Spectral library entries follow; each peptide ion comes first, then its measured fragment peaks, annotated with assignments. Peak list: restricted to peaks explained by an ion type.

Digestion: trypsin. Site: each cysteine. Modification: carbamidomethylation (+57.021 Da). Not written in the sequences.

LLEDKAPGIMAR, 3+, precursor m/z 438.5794
104.053	2	M immonium
155.081	2	internal-PG
158.092	5	y1-NH3
175.119	17	y1
199.180	37	a2
215.139	9	internal-LE-CO
226.119	9	internal-APG
227.175	8	b2
243.133	5	internal-LE
244.128	10	internal-DK
246.155	4	y2
315.165	2	internal-DKA
322.681	9	y6^2
377.196	10	y3
444.209	9	internal-EDKA
470.239	2	internal-PGIMA
490.279	2	y4
535.274	2	y10-H2O^2
547.300	11	y5
600.823	2	y11^2
627.327	2	y6-NH3
644.353	100	y6
715.391	29	y7
843.486	2	y8
Chance of being right: 99%

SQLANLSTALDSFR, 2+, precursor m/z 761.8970
101.071	7	Q immonium
120.081	18	F immonium
175.119	14	y1
200.139	7	internal-NL-CO
201.123	6	internal-LS
216.097	100	b2
228.134	7	internal-NL
299.171	8	internal-LAN
311.171	7	b3-H2O
329.181	35	b3
400.219	9	b4
409.219	27	y3
497.234	14	b5-NH3
524.242	14	y4
627.344	7	b6
637.328	8	y5
708.365	15	y6
809.413	27	y7
896.444	90	y8
1009.530	32	y9
1106.545	5	y10-NH3
1123.571	50	y10
1194.608	60	y11
1307.692	29	y12
Chance of being right: 99%

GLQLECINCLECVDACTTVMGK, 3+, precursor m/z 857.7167
101.071	38	Q immonium
102.055	22	E immonium
129.102	57	y1-H2O
130.086	26	y1-NH3
133.043	46	C(cam) immonium
143.118	30	a2
147.113	43	y1
171.113	30	b2
204.134	61	y2
299.171	69	b3
335.174	66	y3
388.165	24	internal-CIN
403.165	28	internal-LEC
412.255	20	b4
417.213	16	y4-NH3
434.243	22	y4
517.206	16	internal-ECIN
535.290	23	y5
541.297	22	b5
636.336	25	y6
796.368	36	y7
814.414	18	b7
867.404	43	y8
982.432	100	y9
1081.500	32	y10
1241.526	44	y11
1370.576	20	y12
Chance of being right: 99%

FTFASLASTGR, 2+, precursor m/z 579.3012
112.087	4	R-NH3 immonium
120.081	100	F immonium
158.092	6	y1-NH3
173.128	4	internal-SL-CO
175.119	25	y1
191.118	5	internal-FA-CO
201.124	5	internal-SL
219.113	11	internal-FA
221.128	52	a2
231.112	28	b2-H2O
249.122	33	b2
288.133	4	internal-FAS-H2O
306.146	4	internal-FAS
316.161	5	y3-NH3
320.160	5	internal-TFA
333.189	3	y3
378.181	22	b3-H2O
396.191	3	b3
420.218	25	y4
491.256	49	y5
604.339	35	y6
691.371	89	y7
762.407	63	y8
891.473	4	y9-H2O
909.477	84	y9
1010.529	13	y10
Chance of being right: 99%

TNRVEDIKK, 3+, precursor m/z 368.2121
102.055	6	E immonium
129.102	100	y1-H2O
130.087	20	y1-NH3
147.113	35	y1
186.603	5	b3^2
194.650	35	y3^2
242.186	7	internal-IK
245.076	2	internal-ED
257.197	10	y2-H2O
258.181	2	y2-NH3
271.151	5	internal-NR
275.208	29	y2
307.679	2	y5-H2O^2
354.188	6	b3-H2O
355.172	2	b3-NH3
362.209	5	precursor-H2O^3
362.538	5	precursor-NH3^3
372.199	13	b3
388.291	16	y3
443.273	2	a4
444.270	10	y7^2
453.256	2	b4-H2O
454.240	2	b4-NH3
471.266	8	b4
492.284	6	y8-H2O^2
492.779	5	y8-NH3^2
499.261	8	internal-NRVE
500.245	10	internal-RVED
501.290	31	y8^2
503.318	12	y4
572.315	2	a5
600.310	2	b5
614.350	4	y5-H2O
632.360	4	y5
697.324	8	b6-H2O
698.312	8	b6-NH3
715.337	29	b6
Chance of being right: 99%